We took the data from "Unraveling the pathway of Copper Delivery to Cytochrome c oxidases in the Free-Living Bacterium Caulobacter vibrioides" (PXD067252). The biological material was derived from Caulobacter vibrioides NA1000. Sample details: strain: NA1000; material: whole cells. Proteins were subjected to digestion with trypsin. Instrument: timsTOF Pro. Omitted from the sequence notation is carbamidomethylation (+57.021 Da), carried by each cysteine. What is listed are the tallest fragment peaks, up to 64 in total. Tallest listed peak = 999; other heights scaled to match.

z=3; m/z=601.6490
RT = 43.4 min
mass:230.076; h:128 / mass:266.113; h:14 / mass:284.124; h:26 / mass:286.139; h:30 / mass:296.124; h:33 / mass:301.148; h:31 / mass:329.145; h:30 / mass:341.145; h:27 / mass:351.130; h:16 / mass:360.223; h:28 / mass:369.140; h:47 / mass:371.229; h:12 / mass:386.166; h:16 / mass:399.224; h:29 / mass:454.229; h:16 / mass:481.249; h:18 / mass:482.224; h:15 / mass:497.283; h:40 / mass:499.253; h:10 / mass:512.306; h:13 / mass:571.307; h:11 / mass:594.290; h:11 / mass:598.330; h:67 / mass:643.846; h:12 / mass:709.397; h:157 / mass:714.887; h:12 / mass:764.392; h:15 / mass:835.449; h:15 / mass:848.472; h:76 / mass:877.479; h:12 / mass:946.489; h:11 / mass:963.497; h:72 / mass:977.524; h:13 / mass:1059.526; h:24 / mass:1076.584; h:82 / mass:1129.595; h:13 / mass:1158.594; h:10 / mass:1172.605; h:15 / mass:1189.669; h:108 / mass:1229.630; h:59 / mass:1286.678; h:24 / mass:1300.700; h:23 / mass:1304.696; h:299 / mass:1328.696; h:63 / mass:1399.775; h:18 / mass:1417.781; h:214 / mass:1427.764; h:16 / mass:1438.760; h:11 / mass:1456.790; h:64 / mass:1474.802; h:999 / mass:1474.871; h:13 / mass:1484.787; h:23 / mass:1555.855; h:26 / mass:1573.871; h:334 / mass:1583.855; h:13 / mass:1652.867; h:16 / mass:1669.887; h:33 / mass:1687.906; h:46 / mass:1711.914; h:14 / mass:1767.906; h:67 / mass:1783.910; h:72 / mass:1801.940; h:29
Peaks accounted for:
360.223: y3 +NVK
497.283: y4 +H
598.330: y5 +T
848.472: y7 +HL
963.497: y8 +D
1076.584: y9 +L
1189.669: y10 +L
1304.696: y11 +D
1417.781: y12 +L
709.397: y12(2+)
1474.802: y13 +G
1573.871: y14 +V
230.076: b2 +NN[Deamidated]
329.145: b3 +V
386.166: b4 +G
499.253: b5 +L
1286.678: y11-H2O
643.846: y11-H2O(2+)
1399.775: y12-H2O
1456.790: y13-H2O
1555.855: y14-H2O
369.140: b4-NH3
482.224: b5-NH3
301.148: a3
286.139: internal GLD
399.224: internal GLDL
ID: NN[Deamidated]VGLDLLDHLTHNVK, probability 70% or N[Deamidated]NVGLDLLDHLTHNVK, probability 25%
The fragments leave the site open.
Protein match: 4-hydroxyphenylpyruvate dioxygenase (CCNA_02616, A0A0H3CB33) | Protein's organism: Caulobacter vibrioides